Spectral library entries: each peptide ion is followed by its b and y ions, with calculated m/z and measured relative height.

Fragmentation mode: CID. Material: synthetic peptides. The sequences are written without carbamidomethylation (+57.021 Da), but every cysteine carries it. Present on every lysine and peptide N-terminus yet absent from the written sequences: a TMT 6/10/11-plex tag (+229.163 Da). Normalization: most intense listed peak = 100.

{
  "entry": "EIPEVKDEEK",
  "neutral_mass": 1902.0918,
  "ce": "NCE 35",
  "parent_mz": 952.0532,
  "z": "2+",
  "msms": {"1431.810": [100, "y8"], "772.950": [59, "y9^2"], "1269.745": [55, "b7"], "716.408": [53, "y8^2"], "634.361": [49, "y3"], "472.297": [35, "b2"], "359.213": [28, "b1"], "635.376": [20, "b7^2"], "1106.646": [17, "y5"], "698.392": [14, "b4"], "764.419": [14, "b9^2"], "1544.894": [14, "y9"], "749.388": [13, "y4"], "1205.714": [13, "y6"], "1527.831": [13, "b9"], "603.361": [12, "y6^2"], "376.276": [11, "y1"], "797.461": [10, "b5"], "505.318": [9, "y2"], "1154.719": [8, "b6"], "1398.788": [8, "b8"], "699.898": [7, "b8^2"], "1334.757": [3, "y7"], "569.350": [1, "b3"]}
}

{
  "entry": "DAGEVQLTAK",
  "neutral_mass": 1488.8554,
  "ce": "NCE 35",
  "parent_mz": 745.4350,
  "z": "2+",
  "msms": {"602.298": [100, "b4"], "829.425": [74, "b6"], "376.276": [72, "y1"], "701.367": [68, "b5"], "548.361": [57, "y3"], "345.197": [56, "b1"], "789.503": [54, "y5"], "888.572": [45, "y6"], "1145.673": [44, "y9"], "942.509": [38, "b7"], "1074.636": [34, "y8"], "416.234": [33, "b2"], "661.445": [33, "y4"], "447.313": [26, "y2"], "473.256": [23, "b3"], "1043.557": [16, "b8"], "1114.594": [15, "b9"], "1017.614": [10, "y7"], "573.340": [7, "y9^2"], "444.789": [3, "y6^2"], "509.311": [3, "y7^2"]}
}

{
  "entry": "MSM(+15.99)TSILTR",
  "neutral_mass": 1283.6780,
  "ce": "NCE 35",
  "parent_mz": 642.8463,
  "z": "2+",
  "msms": {"589.367": [100, "y5"], "896.442": [87, "b6"], "1110.574": [75, "b8"], "924.482": [71, "y8"], "1009.526": [71, "b7"], "361.211": [70, "b1"], "595.278": [38, "b3"], "783.358": [33, "b5"], "448.243": [32, "b2"], "690.414": [28, "y6"], "276.167": [18, "y2"], "837.450": [18, "y7"], "389.251": [16, "y3"], "502.335": [13, "y4"], "696.326": [13, "b4"], "345.711": [3, "y6^2"], "419.229": [1, "y7^2"]}
}

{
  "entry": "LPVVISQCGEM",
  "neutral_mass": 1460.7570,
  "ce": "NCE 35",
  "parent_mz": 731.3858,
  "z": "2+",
  "msms": {"751.528": [100, "b5"], "711.244": [66, "y6"], "539.375": [34, "b3"], "923.396": [26, "y8"], "966.619": [22, "b7"], "638.444": [20, "b4"], "343.254": [17, "b1"], "1119.517": [14, "y10"], "824.328": [12, "y7"], "496.153": [10, "y4"], "838.560": [9, "b6"], "624.212": [5, "y5"], "1126.649": [5, "b8"], "1183.671": [2, "b9"], "336.122": [1, "y3"]}
}

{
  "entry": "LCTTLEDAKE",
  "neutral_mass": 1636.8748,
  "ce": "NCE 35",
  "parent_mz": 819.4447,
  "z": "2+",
  "msms": {"576.355": [100, "y3"], "1062.534": [100, "b7"], "745.918": [49, "b9^2"], "947.507": [28, "b6"], "691.382": [27, "y4"], "705.380": [27, "b4"], "1295.635": [23, "y9"], "343.254": [16, "b1"], "933.509": [16, "y6"], "1034.557": [15, "y7"], "1135.604": [15, "y8"], "503.285": [13, "b2"], "604.333": [12, "b3"], "1133.571": [10, "b8"], "505.318": [8, "y2"], "648.321": [4, "y9^2"], "568.306": [3, "y8^2"], "517.782": [2, "y7^2"], "467.258": [1, "y6^2"]}
}

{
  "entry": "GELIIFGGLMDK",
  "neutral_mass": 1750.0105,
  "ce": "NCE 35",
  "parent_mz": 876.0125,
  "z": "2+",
  "msms": {"1109.623": [100, "y8"], "849.470": [94, "y6"], "642.402": [91, "b4"], "376.276": [90, "y1"], "996.539": [90, "y7"], "1375.749": [81, "b11"], "755.486": [71, "b5"], "902.555": [53, "b6"], "529.318": [44, "b3"], "1222.707": [38, "y9"], "1016.598": [34, "b8"], "416.234": [33, "b2"], "792.449": [21, "y5"], "1335.791": [19, "y10"], "959.576": [16, "b7"], "622.343": [15, "y3"], "735.427": [15, "y4"], "1129.682": [15, "b9"], "491.303": [13, "y2"], "668.399": [11, "y10^2"], "732.920": [11, "y11^2"], "611.857": [8, "y9^2"], "1260.722": [8, "b10"], "287.192": [6, "b1"], "498.773": [3, "y7^2"], "425.239": [2, "y6^2"]}
}

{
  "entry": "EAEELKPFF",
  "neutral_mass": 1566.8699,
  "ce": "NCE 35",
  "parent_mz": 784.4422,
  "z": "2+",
  "msms": {"579.842": [100, "b6^2"], "688.335": [58, "b4"], "701.903": [49, "b8^2"], "1158.677": [20, "b6"], "767.465": [16, "y4"], "559.292": [14, "b3"], "430.250": [13, "b2"], "801.419": [13, "b5"], "880.549": [13, "y5"], "1009.592": [10, "y6"], "1138.635": [10, "y7"], "628.369": [7, "b7^2"], "410.207": [6, "y3"], "313.155": [3, "y2"]}
}

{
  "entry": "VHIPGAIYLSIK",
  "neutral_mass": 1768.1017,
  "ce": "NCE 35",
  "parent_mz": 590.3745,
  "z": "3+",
  "msms": {"540.824": [100, "b8^2"], "459.292": [82, "b7^2"], "576.392": [64, "y3"], "376.276": [53, "y1"], "640.882": [37, "b10^2"], "689.476": [35, "y4"], "489.360": [30, "y2"], "402.750": [25, "b6^2"], "579.382": [17, "b3"], "597.366": [16, "b9^2"], "852.539": [14, "y5"], "697.424": [8, "b11^2"], "917.577": [7, "b7"], "804.493": [4, "b6"], "338.721": [3, "b4^2"], "426.773": [3, "y5^2"], "547.345": [3, "y8^2"], "367.232": [2, "b5^2"], "466.298": [2, "b2"], "652.413": [2, "y10^2"], "733.456": [2, "b5"], "1080.640": [2, "b8"], "329.239": [1, "b1"], "965.623": [1, "y6"]}
}

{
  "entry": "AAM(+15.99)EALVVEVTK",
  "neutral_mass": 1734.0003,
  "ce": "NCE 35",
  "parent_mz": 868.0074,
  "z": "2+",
  "msms": {"804.503": [100, "y5"], "705.434": [82, "y4"], "576.392": [75, "y3"], "903.571": [62, "y6"], "477.323": [55, "y2"], "931.512": [55, "b7"], "832.444": [50, "b6"], "376.276": [47, "y1"], "1087.692": [41, "y8"], "1159.623": [37, "b9"], "719.360": [33, "b5"], "1016.655": [33, "y7"], "1030.580": [33, "b8"], "648.322": [23, "b4"], "1258.691": [22, "b10"], "372.244": [20, "b2"], "1359.739": [18, "b11"], "301.207": [13, "b1"], "1216.735": [11, "y9"], "1434.807": [9, "y11"], "1363.770": [8, "y10"], "519.280": [6, "b3"], "544.350": [2, "y8^2"], "717.907": [1, "y11^2"]}
}

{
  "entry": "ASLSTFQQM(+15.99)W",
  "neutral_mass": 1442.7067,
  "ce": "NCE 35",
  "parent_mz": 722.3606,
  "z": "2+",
  "msms": {"964.530": [100, "b7"], "836.472": [85, "b6"], "1092.589": [85, "b8"], "501.323": [50, "b3"], "689.403": [50, "b5"], "352.133": [45, "y2"], "588.355": [45, "b4"], "608.250": [45, "y4"], "480.191": [35, "y3"], "755.318": [35, "y5"], "943.398": [35, "y7"], "856.366": [30, "y6"], "1239.624": [20, "b9"], "301.207": [15, "b1"], "388.239": [10, "b2"], "1056.482": [10, "y8"], "1143.514": [5, "y9"]}
}

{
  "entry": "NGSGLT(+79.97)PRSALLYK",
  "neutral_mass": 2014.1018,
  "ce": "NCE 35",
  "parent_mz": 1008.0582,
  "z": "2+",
  "msms": {"1176.730": [100, "y8"], "936.439": [13, "b7"], "923.576": [11, "y6"], "376.276": [9, "y1"], "820.424": [8, "b13^2"], "836.544": [7, "y5"], "539.339": [6, "y2"], "658.372": [5, "b5"], "765.507": [5, "y4"], "652.423": [4, "y3"], "682.350": [4, "b11^2"], "1639.841": [4, "b13"], "545.288": [3, "b4"], "588.869": [3, "y8^2"], "1092.540": [3, "b8"], "1476.777": [3, "b12"], "344.213": [2, "b1"], "401.235": [2, "b2"], "488.267": [2, "b3"], "540.342": [2, "y7^2"], "738.892": [2, "b12^2"], "764.429": [2, "y11^2"], "807.945": [2, "y12^2"], "839.386": [2, "b6"], "1363.693": [2, "b11"], "735.918": [1, "y10^2"], "1179.572": [1, "b9"], "1250.609": [1, "b10"], "1357.744": [1, "y9"], "1527.850": [1, "y11"], "1614.882": [1, "y12"], "1671.903": [1, "y13"]}
}

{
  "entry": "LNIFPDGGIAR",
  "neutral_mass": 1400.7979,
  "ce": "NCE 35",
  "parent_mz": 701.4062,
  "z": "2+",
  "msms": {"473.283": [100, "y5"], "929.529": [76, "b6"], "717.450": [26, "b4"], "570.381": [21, "b3"], "457.297": [18, "b2"], "832.431": [15, "y8"], "1059.558": [15, "y10"], "685.363": [13, "y7"], "343.254": [9, "b1"], "1043.572": [6, "b8"], "945.515": [5, "y9"], "1227.693": [5, "b10"], "588.310": [4, "y6"], "1156.656": [4, "b9"], "814.502": [2, "b5"], "986.551": [1, "b7"]}
}

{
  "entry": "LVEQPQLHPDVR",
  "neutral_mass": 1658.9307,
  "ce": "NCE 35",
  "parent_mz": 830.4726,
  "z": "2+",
  "msms": {"1386.758": [100, "b10"], "274.187": [63, "y2"], "961.521": [59, "y8"], "699.424": [52, "b4"], "1174.678": [51, "b8"], "571.365": [43, "b3"], "1037.619": [29, "b7"], "1218.623": [24, "y10"], "1089.580": [22, "y9"], "1317.691": [22, "y11"], "343.254": [19, "b1"], "486.267": [19, "y4"], "623.326": [18, "y5"], "442.323": [17, "b2"], "924.535": [16, "b6"], "693.883": [11, "b10^2"], "743.417": [10, "b11^2"], "1485.826": [8, "b11"], "736.410": [6, "y6"], "587.843": [5, "b8^2"], "659.349": [3, "y11^2"], "796.477": [3, "b5"], "389.214": [2, "y3"], "545.294": [2, "y9^2"], "864.469": [2, "y7"], "636.369": [1, "b9^2"]}
}

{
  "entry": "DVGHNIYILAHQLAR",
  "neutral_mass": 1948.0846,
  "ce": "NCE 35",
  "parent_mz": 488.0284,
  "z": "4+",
  "msms": {"433.240": [100, "b6^2"], "542.817": [95, "y9^2"], "501.287": [63, "b3"], "656.380": [60, "y11^2"], "345.197": [59, "b1"], "514.772": [57, "b7^2"], "599.359": [55, "y10^2"], "530.958": [49, "b12^3"], "571.314": [47, "b8^2"], "461.285": [42, "y8^2"], "359.240": [39, "y3"], "624.358": [35, "y5"], "627.856": [33, "b9^2"], "695.395": [25, "y6"], "502.616": [20, "y13^3"], "808.479": [18, "y7"], "638.346": [17, "b4"], "663.374": [16, "b10^2"], "444.266": [13, "b2"], "348.201": [12, "y6^2"], "246.156": [8, "y2"], "175.119": [7, "y1"], "568.653": [7, "b13^3"], "592.332": [7, "b14^3"], "921.563": [4, "y8"], "731.904": [3, "b11^2"], "1084.626": [3, "y9"], "399.908": [2, "y10^3"], "752.389": [2, "b5"], "753.420": [2, "y13^2"], "244.153": [1, "y4^2"], "437.923": [1, "y11^3"], "488.272": [1, "b11^3"], "724.910": [1, "y12^2"], "795.933": [1, "b12^2"], "865.473": [1, "b6"]}
}